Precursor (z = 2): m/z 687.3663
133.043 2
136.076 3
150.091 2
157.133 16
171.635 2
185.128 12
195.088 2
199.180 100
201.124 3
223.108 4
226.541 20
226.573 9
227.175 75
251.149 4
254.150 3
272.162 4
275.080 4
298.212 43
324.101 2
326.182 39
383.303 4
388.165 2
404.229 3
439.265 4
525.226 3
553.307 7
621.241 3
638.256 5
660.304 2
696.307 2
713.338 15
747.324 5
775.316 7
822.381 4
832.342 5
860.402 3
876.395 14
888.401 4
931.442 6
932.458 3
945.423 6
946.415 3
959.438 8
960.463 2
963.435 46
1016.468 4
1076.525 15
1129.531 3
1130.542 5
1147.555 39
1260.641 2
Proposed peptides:
1) LIALSYC(+57.02)NLHGL - 0.50
2) LIALSYC(+57.02)NIHGL - 0.50
I/L variants: identical fragment masses.
Measured neutral mass: 1372.718 Da
Annotated peaks, taking the likeliest candidate:
immonium C(cam): 133.04
immonium Y: 136.08
int. IA-CO: 157.13
int. IA: 185.13
int. HG: 195.09
a2: 199.18
int. LS: 201.12
b2: 227.18
int. LH: 251.15
int. ALS-H2O: 254.15
int. ALS: 272.16
int. C(+57.02)N: 275.08
b3: 298.21
int. YC(+57.02): 324.10
y3: 326.18
int. C(+57.02)NL: 388.17
y4: 439.27
int. C(+57.02)NLH: 525.23
y5: 553.31
y6-NH3: 696.31
y6: 713.34
y7: 876.40
y8-H2O: 945.42
y8-NH3: 946.42
y8: 963.44
y9: 1076.53
y10: 1147.56
y11: 1260.64

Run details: The study asks which enzymes the thermophilic anaerobic bacterium Fervidobacterium sp. 21710 uses to degrade chicken feather keratin. Cells were grown with feather or glucose as sole carbon source, and both the cellular proteome and the exoproteome were analysed by label-free shotgun proteomics and compared between feather and glucose cultures. The sample: organism: Fervidobacterium sp; strain: DSM 21710; genome: CP126500. The enzyme used for digestion was trypsin. These spectra were measured on Orbitrap Exploris 480.